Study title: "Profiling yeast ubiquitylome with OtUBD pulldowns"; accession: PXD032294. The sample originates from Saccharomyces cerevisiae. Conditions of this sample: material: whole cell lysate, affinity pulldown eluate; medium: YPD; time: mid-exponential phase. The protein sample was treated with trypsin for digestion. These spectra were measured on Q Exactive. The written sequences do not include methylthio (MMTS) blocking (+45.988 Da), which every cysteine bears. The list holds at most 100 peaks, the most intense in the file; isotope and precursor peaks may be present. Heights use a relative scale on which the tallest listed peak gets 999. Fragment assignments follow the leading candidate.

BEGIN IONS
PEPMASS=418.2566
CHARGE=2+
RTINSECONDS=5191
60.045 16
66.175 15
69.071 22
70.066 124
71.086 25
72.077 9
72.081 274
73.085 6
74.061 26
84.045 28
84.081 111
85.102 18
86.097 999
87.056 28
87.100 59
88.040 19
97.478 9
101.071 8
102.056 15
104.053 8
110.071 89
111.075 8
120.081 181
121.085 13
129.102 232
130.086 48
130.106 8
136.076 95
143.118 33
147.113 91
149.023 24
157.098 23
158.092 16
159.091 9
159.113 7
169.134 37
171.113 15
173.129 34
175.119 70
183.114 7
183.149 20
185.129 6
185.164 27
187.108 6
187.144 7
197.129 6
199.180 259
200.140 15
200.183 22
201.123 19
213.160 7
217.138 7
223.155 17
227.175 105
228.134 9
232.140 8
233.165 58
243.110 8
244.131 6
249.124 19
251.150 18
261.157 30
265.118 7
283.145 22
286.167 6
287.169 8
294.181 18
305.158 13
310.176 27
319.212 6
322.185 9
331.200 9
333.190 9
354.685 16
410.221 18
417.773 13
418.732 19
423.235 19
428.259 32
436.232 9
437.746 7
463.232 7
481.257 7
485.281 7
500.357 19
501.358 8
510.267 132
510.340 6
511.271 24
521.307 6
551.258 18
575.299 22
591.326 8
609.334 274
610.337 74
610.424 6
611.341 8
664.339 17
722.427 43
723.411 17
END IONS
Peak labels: 60.05 (immonium S) | 72.08 (immonium V) | 73.09 (immonium V 13C) | 74.06 (immonium T) | 86.10 (immonium L/I) | 87.10 (immonium L/I 13C) | 120.08 (immonium F) | 121.09 (immonium F 13C) | 158.09 (y1-17) | 159.11 (int. VS-28) | 175.12 (y1) | 185.16 (int. LV-28) | 187.11 (int. VS) | 199.18 (a2) | 200.18 (a2 13C) | 213.16 (int. LV) | 227.18 (b2) | 249.12 (int. TF) | 305.16 (y2-17) | 322.19 (y2) | 423.24 (y3) | 510.27 (y4) | 511.27 (y4 13C) | 591.33 (y5-18) | 609.33 (y5) | 610.34 (y5 13C) | 611.34 (y5 13C2)
Hits:
1) LLVSTFR - 0.99
Modified residues: none
Chemical formula: C39H66N10O10
Bonds covered: 5 of 6
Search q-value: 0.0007
Protein match: Uncharacterized protein YLR287C (YLR287C, Q05881)
Position in protein: 255-261
Precursor neutral mass: 834.499 Da